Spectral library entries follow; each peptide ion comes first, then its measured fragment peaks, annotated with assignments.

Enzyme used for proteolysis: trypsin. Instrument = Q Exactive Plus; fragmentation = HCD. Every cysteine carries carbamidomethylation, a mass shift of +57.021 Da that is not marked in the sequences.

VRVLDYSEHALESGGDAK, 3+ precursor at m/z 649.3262
1099.523,205
1067.590,104
981.518,189
962.490,1000 = b8
934.493,282 = a8
869.384,124
865.411,370 = b16^2+ 13C
864.910,287 = b16^2+
847.412,508 = y9
837.425,177
833.448,166 = b7
815.429,105
807.396,109 = b15^2+
794.874,108
776.378,453 = y8
746.413,122 = b6
740.344,95
732.402,201
706.862,235 = b12^2+
682.312,97 = y13^2+
663.292,237 = y7
643.325,107 = precursor-H2O^3+
642.337,169 = b11^2+
640.840,117
617.290,128
585.797,600 = b10^2+
583.355,535 = b5
572.298,99
550.279,833 = b9^2+
536.782,208
536.287,169
534.248,310 = y6
527.279,101
492.740,153 = y10^2+
317.108,128 = internal SGGD
273.118,107
258.143,109
249.159,110
248.159,96
244.165,152
239.150,146 = b2-NH3
228.134,125
223.106,97
218.149,724 = y2
217.080,105 = internal SE
215.137,112
214.154,122
204.134,219
201.123,261 = y2-NH3
200.138,208 = y2-H2O
199.142,116
197.127,97
187.107,269
187.070,101 = internal DA
186.122,117
185.127,111 = internal AL
175.118,171
173.128,194
171.149,171
171.111,116
157.132,113 = internal AL-CO
147.112,758 = y1
143.116,105
136.075,642 = imm(Y)
Estimated confidence: 0.99

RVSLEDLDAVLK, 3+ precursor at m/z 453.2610
928.471,58 = b8
902.482,46 = y8
884.458,46
773.436,311 = y7
700.358,1000 = b6
683.337,68 = b6-NH3
682.349,107 = b6-H2O
658.412,202 = y6
628.376,78
585.333,353 = b5
576.346,49
562.352,56
557.339,127 = a5
545.326,642 = y5
526.212,49
519.806,47
514.249,97
508.802,120
463.263,51
456.290,979 = b4
455.173,52
438.280,46 = b4-H2O
430.300,312 = y4
428.296,542 = a4
426.282,48
415.180,211 = internal DLDA
399.221,92 = internal LDAV
359.264,138 = y3
344.144,112 = internal DLD
343.207,605 = b3
325.196,129 = b3-H2O
315.212,78 = a3
300.154,73 = internal LDA
286.138,270 = internal DAV
260.195,515 = y2
256.175,119 = b2
245.075,59 = internal ED
244.164,69
242.185,94 = y2-H2O
229.117,197 = internal DL
227.138,64
227.065,73 = internal ED-H2O
201.122,395 = internal SL
187.143,46
187.070,129 = internal DA
185.164,72
183.112,47 = internal SL-H2O
175.118,85
173.128,69 = internal SL-CO
171.112,60 = internal AV
169.133,47
159.076,64 = internal DA-CO
157.132,73
147.112,453 = y1
143.117,113 = internal AV-CO
136.075,128
130.086,258 = y1-NH3
130.049,156
129.102,514 = y1-H2O
120.080,406 = b2-NH3^2+
112.087,57 = imm(R-NH3)
110.071,155
102.055,680 = imm(E)
101.071,55
Estimated confidence: 0.99

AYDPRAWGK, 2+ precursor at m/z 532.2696
829.424,68 = y7
714.402,1000 = y6
697.380,105 = y6-NH3
696.393,70
617.340,38
586.308,234
568.298,165 = internal PRAWG
515.261,44
511.277,94 = internal PRAW
496.749,50 = y8^2+
483.285,61
461.249,34 = y4
357.705,928 = y6^2+
350.134,74 = b3
349.197,44
346.208,93
279.097,128 = internal YD
275.170,77
260.195,56
258.143,111
254.161,43 = internal PR
244.165,45
240.132,53
235.106,210 = b2
218.149,41
217.081,78
215.139,56
207.112,771 = a2
204.134,160 = y2
201.123,127
200.103,52
187.143,59
187.107,125 = y2-NH3
187.071,51
186.122,66 = y2-H2O
185.165,60
185.128,38
175.119,86
173.128,66
171.113,36
159.113,44
159.091,69 = imm(W)
159.076,81
157.133,59
147.112,399 = y1
143.117,76
136.075,718 = imm(Y)
131.081,40
130.086,266 = y1-NH3
130.065,50
129.102,695 = y1-H2O
120.081,159
115.087,42
112.087,33 = imm(R-NH3)
110.071,143
102.055,101
101.107,40 = imm(K)
101.071,75
97.662,59
86.097,634
84.081,523 = imm(K-NH3)
84.045,97
79.379,52
74.061,115
Estimated confidence: 0.98

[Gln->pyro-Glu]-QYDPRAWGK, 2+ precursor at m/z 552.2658
975.430,33
965.516,43
957.419,53 = b8
929.428,33 = a8
928.430,30
900.395,43 = b7
885.379,39
872.396,31
814.345,49
804.405,77
802.446,64
714.414,108
686.323,36
586.308,117
585.326,32
568.298,174 = internal PRAWG
543.277,44
540.306,37
511.277,115 = internal PRAW
483.284,76
390.212,29 = y3
357.705,1000 = y6^2+
349.192,52 = y6-NH3^2+
348.699,32
325.196,32 = internal PRA
301.128,60
275.101,43 = b2
273.135,65
262.139,44
258.144,30
254.161,32
247.107,130 = a2
245.128,31
218.149,68
217.081,39
215.139,30
204.134,212 = y2
201.123,76
200.138,38
187.108,44 = y2-NH3
187.071,77
186.123,120 = y2-H2O
185.128,31
173.128,70
169.097,31
159.091,63 = imm(W)
159.076,60
157.133,34
147.112,427 = y1
143.081,33
136.075,187 = imm(Y)
130.086,294 = y1-NH3
130.065,64
129.102,654 = y1-H2O
120.081,82
115.087,34
110.071,335
102.055,57
101.108,44 = imm(K)
101.071,61 = imm(Q)
88.040,41 = imm(D)
86.097,527
84.081,503 = imm(K-NH3)
84.045,53 = a1
Estimated confidence: 0.95

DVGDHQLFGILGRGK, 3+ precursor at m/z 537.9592
1096.584,338
1034.556,213
970.439,87
969.419,151
967.543,321
963.520,141
960.594,115 = y9
847.511,174 = y8
834.463,126
820.475,302
765.347,165 = b7
749.441,317
706.421,137
700.447,307 = y7
699.387,118 = y13^2+
652.260,135 = b6
648.854,111
644.342,156
612.381,290
608.315,103
598.331,92
593.339,230
561.299,109
551.252,103
548.798,125
539.792,136
530.338,447 = y5
498.340,91
484.276,128
438.172,102 = internal GDHQ
417.255,284 = y4
385.254,127
375.222,131
318.130,120
300.119,146
279.096,116
272.170,250
265.672,105 = y5^2+
251.101,1000
229.116,91
217.081,207
215.138,111
215.101,92 = b2
213.086,91
201.122,236
201.086,87
187.107,760 = a2
186.086,399
185.164,100
185.128,115
175.118,230
173.128,286
171.112,87
169.096,130
169.060,108
159.112,287
157.133,115
147.112,282 = y1
143.117,168
136.075,588
130.086,204 = y1-NH3
129.102,634 = y1-H2O
129.065,129
120.080,712 = imm(F)
Estimated confidence: 0.99

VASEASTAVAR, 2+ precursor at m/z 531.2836
962.484,282 = y10
944.434,73
891.450,693 = y9
848.370,221
804.413,181 = y8
797.247,69
785.417,86
675.379,639 = y7
620.260,104
604.342,547 = y6
522.278,85 = precursor-H2O^2+
517.310,177 = y5
496.238,70
472.740,86 = y10-H2O^2+
455.236,95
445.233,69
442.814,68
437.228,73 = y9-H2O^2+
416.259,112 = y4
399.227,76 = y4-NH3
369.173,68 = b4-H2O
359.195,66
347.228,117
345.223,65 = y3
288.117,119 = internal ASE
272.124,96
258.144,155 = b3
257.160,73
249.160,96
246.181,78
246.156,93 = y2
244.094,87
240.134,135 = b3-H2O
234.145,273
229.118,95
217.082,350
213.160,140
201.123,156
199.071,101
197.130,90
190.248,66
189.087,113
185.164,375
185.128,193
175.119,306 = y1
173.128,156
171.112,694 = b2
159.077,108
157.133,82
155.118,66
147.113,602
143.118,536 = a2
136.076,338
130.086,342
129.102,1000
110.071,198
104.053,141
102.055,128 = imm(E)
101.072,95
97.666,306
86.097,964
84.081,747
84.045,161 = imm(E-H2O)
74.061,164 = imm(T)
Estimated confidence: 0.99